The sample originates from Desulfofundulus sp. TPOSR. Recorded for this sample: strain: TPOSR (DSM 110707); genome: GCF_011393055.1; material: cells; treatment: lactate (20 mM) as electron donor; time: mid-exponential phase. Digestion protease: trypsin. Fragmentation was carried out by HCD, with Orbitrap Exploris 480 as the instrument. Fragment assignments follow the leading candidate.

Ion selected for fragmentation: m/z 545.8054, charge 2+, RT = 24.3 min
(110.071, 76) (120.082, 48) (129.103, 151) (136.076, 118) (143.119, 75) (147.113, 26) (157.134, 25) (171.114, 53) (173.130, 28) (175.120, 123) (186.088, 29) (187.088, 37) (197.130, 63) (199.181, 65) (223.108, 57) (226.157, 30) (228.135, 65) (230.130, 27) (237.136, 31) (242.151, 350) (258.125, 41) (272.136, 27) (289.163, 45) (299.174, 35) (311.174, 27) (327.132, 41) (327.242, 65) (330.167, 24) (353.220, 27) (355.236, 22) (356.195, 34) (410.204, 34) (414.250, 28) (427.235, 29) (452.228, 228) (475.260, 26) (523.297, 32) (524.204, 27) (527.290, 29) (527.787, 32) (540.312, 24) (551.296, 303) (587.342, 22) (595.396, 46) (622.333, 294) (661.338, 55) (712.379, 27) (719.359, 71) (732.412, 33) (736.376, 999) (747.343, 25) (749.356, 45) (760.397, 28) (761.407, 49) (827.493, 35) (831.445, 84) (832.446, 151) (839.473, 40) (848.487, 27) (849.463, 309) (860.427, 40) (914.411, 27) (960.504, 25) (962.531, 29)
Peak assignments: 175.120 [y1 +R], 289.163 [y2 +N], 452.228 [y3 +Y], 551.296 [y4 +V], 622.333 [y5 +A], 736.376 [y6 +N], 849.463 [y7 +I], 242.151 [b3 +AGL], 355.236 [b4 +I], 540.312 [b6 +NA], 272.136 [y2-NH3], 327.242 [a4], 143.119 [GL-CO internal], 171.114 [GL internal], 186.088 [NA internal], 228.135 [IN internal], 299.174 [INA internal], 136.076 [Imm-Y]
Top candidate: AGLINAVYNR (confident, 99%)
Calculated mass: 1089.5931 Da
Explained intensity: 62%
Protein match: Indolepyruvate oxidoreductase subunit IorA (SAMN02745219_00227, A0A1M6APK7)
Protein positions: 447-456
Observed mass: 1089.596 Da
Peptide ends: one end was not made by the enzyme
Stretches of unproven order: A1-L3